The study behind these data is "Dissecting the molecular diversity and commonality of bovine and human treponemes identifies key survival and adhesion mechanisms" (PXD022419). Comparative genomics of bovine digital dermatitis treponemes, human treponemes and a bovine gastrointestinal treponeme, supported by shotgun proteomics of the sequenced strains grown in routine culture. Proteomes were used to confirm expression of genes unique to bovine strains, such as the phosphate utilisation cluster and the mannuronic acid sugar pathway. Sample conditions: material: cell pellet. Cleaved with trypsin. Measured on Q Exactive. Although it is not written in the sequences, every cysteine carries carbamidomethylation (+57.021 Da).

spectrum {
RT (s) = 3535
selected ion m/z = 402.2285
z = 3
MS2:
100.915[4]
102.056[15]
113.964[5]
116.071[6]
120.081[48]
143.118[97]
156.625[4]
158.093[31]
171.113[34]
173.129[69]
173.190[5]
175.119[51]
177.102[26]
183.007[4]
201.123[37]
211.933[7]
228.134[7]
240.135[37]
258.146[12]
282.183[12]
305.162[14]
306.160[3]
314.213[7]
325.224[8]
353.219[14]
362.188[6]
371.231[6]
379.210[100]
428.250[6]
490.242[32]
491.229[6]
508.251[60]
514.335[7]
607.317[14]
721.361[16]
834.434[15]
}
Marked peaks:
- 175.12: y1
- 379.21: y3
- 508.25: y4
- 607.32: y5
- 721.36: y6
- 834.43: y7
- 171.11: b2
- 258.15: b3
- 371.23: b4
- 158.09: y1-NH3
- 305.16: y2-NH3
- 362.19: y3-NH3
- 490.24: y4-H2O
- 491.23: y4-NH3
- 240.14: b3-H2O
- 353.22: b4-H2O
- 143.12: a2
- 173.13: int(SL-CO)
- 201.12: int(SL)
- 228.13: int(LN)
- 428.25: int(SLLN)
- 102.06: E immonium
- 120.08: F immonium
Suggested sequence: AVSLLNVEGFR
Estimated probability: 99%
Formula: C54H89N15O16
Monoisotopic mass: 1203.6612 Da
Precursor error: +2.1 ppm
Intensity explained: 88%
Backbone bonds with an ion: 8 of 10
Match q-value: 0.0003
Stretches of unproven order: A1-V2, G9-F10